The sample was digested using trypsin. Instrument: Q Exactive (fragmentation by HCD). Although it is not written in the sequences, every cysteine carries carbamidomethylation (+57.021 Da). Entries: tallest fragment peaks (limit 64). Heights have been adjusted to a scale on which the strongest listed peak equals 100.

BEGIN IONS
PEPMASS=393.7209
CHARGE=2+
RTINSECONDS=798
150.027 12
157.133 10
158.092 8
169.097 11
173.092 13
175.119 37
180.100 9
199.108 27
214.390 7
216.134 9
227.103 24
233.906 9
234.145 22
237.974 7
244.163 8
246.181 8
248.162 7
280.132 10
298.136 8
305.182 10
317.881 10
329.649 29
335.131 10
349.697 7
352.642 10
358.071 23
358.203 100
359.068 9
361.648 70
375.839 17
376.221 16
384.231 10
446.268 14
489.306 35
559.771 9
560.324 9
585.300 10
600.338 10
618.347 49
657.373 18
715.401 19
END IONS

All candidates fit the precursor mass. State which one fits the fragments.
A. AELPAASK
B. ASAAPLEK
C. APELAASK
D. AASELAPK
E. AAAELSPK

Selected: C, APELAASK. Matched fragment ions of the b and y series: 5 for A, 2 for B, 8 for C, 3 for D and 3 for E.

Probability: 0.99
Identified fragments: y2 (234.145), y3 (305.182), y4 (376.221), y5 (489.306), y6 (618.347), y7 (715.401), y7²⁺ (358.203), b2 (169.097), y2-H2O (216.134), y4-NH3²⁺ (180.100), y6-H2O (600.338), b3-H2O (280.132), int. PE-CO (199.108), int. PE (227.103)